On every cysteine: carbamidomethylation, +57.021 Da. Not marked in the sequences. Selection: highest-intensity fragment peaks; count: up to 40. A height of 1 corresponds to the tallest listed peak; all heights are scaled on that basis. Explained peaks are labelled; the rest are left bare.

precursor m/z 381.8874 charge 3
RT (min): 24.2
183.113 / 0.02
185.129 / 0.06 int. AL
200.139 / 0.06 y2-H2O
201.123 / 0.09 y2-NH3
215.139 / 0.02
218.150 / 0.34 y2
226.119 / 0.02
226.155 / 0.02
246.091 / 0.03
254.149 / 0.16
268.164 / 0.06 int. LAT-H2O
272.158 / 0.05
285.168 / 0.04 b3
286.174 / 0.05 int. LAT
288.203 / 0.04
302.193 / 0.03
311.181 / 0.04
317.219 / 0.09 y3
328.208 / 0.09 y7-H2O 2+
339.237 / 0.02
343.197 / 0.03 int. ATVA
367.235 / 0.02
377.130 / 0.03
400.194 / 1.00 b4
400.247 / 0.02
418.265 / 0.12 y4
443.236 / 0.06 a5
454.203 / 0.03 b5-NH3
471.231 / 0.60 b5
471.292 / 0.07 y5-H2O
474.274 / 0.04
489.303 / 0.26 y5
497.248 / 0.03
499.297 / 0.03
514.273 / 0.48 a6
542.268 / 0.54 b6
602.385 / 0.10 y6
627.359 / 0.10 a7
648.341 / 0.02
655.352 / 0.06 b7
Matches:
1) RGADAALATVAK [very high]
Mods: none | Chemical formula: C48H86N16O16 | Mass error: -0.3 ppm | Organism: Leishmania mexicana | Neutral mass: 1142.640 Da

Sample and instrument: Species of origin: Leishmania mexicana MHOM/GT/2001/U1103. Experimental condition: strain: MHOM/GT/2001/U1103 Cas9 T7; material: flagellar skeletons (axonemes) of promastigotes; genotype: parental (Cas9 T7); extract: detergent- and salt-insoluble flagellar skeleton fraction. Digest: trypsin. Fragmentation by HCD; spectra measured on Q Exactive.